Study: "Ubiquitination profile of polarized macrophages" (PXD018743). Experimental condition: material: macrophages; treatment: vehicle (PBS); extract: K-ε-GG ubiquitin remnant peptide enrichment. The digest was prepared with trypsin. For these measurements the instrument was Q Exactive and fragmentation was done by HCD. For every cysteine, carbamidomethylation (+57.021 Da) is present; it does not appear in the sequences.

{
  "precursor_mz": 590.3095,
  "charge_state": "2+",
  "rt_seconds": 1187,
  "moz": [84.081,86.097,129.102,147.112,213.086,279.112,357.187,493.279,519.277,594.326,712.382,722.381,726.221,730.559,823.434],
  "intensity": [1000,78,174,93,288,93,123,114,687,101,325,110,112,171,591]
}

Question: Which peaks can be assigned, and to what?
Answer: 147.11 y1, 493.28 y4, 594.33 y5, 722.38 y6, 823.43 y7, 357.19 b2, 129.10 y1-H2O, 84.08 Imm-K-NH3

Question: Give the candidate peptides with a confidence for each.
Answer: NK[+114.0429]TQTFQAK
Posterior probability: 0.99